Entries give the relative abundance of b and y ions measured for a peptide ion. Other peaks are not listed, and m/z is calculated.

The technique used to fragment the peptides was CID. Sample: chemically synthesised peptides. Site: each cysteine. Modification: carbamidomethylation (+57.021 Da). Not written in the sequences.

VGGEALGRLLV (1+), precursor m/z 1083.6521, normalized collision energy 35
414.198 = 10 b5 / 500.355 = 20 y4 / 527.282 = 40 b6 / 557.377 = 30 y5 / 584.304 = 20 b7 / 670.461 = 40 y6 / 740.405 = 370 b8 / 741.498 = 749 y7 / 853.489 = 140 b9 / 870.541 = 30 y8 /
927.562 = 80 y9 / 966.573 = 310 b10 / 984.584 = 999 y10

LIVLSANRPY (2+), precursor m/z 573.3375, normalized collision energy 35
227.175 = 290 b2 / 279.134 = 410 y2 / 326.244 = 400 b3 / 354.177 = 10 y6^2 / 434.274 = 40 b8^2 / 435.235 = 120 y3 / 439.328 = 250 b4 / 460.253 = 330 y8^2 / 482.801 = 70 b9^2 / 516.795 = 10 y9^2 /
526.360 = 170 b5 / 549.278 = 300 y4 / 597.397 = 120 b6 / 620.315 = 460 y5 / 707.347 = 999 y6 / 711.440 = 50 b7 / 820.431 = 559 y7 / 867.541 = 639 b8 / 919.500 = 669 y8

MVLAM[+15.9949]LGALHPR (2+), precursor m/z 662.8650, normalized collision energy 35
231.116 = 178 b2 / 272.172 = 688 y2 / 325.690 = 44 y6^2 / 344.200 = 133 b3 / 382.232 = 22 y7^2 / 409.231 = 599 y3 / 415.237 = 89 b4 / 455.750 = 67 y8^2 / 491.269 = 178 y9^2 / 522.315 = 266 y4 /
527.283 = 44 b10^2 / 547.811 = 910 y10^2 / 562.273 = 244 b5 / 593.352 = 244 y5 / 597.345 = 200 y11^2 / 650.373 = 910 y6 / 675.357 = 44 b6 / 732.378 = 67 b7 / 763.457 = 533 y7 / 803.415 = 200 b8 /
910.493 = 444 y8 / 916.499 = 289 b9 / 981.530 = 355 y9 / 1053.558 = 999 b10 / 1094.614 = 200 y10 / 1150.611 = 67 b11

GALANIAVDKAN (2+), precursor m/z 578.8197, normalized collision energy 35
204.098 = 50 y2 / 242.150 = 70 b3 / 313.187 = 70 b4 / 332.193 = 100 y3 / 427.230 = 40 b5 / 447.220 = 260 y4 / 477.274 = 619 b10^2 / 512.793 = 999 b11^2 / 514.790 = 100 y10^2 / 540.314 = 340 b6 /
546.288 = 250 y5 / 550.309 = 30 y11^2 / 611.351 = 80 b7 / 617.325 = 509 y6 / 710.420 = 250 b8 / 730.409 = 100 y7 / 825.446 = 140 b9 / 844.452 = 130 y8 / 915.489 = 90 y9 / 953.541 = 210 b10 /
1024.579 = 629 b11